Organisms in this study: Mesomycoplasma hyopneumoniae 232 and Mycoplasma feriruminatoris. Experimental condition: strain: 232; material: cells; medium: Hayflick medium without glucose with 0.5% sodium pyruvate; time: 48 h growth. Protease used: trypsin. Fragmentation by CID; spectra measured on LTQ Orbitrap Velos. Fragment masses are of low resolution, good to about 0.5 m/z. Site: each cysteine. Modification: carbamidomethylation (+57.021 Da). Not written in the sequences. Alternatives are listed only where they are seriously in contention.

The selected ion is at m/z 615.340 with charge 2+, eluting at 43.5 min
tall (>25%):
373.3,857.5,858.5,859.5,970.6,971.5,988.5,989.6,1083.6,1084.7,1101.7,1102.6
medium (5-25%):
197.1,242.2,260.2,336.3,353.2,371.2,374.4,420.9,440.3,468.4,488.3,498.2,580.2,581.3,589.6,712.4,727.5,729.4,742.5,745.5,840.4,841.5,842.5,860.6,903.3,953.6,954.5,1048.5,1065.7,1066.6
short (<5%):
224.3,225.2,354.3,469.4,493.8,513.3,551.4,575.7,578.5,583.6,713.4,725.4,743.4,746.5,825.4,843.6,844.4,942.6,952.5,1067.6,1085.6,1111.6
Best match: KLENEQDLLK
Confidence: 99%
Calculated monoisotopic mass: 1228.6663 Da; Bond coverage: 8 of 9; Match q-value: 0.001; From protein: Protein GrpE (grpE, Q602D9); Residues: 124-133; Organism: Mesomycoplasma hyopneumoniae; Order not fixed by the main ion series: E5-Q6
Fragment assignments: y9 (1101.7); y8 (988.5); b7 (857.5); b8 (970.6); b9 (1083.6); y7 (859.5); y8 iso1 (989.6); b8 iso1 (971.5); y9 iso1 (1102.6); y3 (373.3); b9 iso1 (1084.7); b7 iso1 (858.5); y7 iso1 (860.6); y6 (745.5); y2 (260.2); b3 (371.2); y4 (488.3); b2 (242.2); b7-NH3 (840.4); b9-H2O (1065.7); y7-NH3 (842.5); b8-NH3 (953.6); b3-H2O (353.2); y3 iso1 (374.4); b6 (742.5); b4-NH3 (468.4); b8-NH3 iso1 (954.5); y6-H2O (727.5); b2-H2O (224.3); b8-H2O (952.5); y7-NH3 iso1 (843.6); y6 iso1 (746.5); a8 (942.6); y9²⁺ (551.4); b6-NH3 (725.4)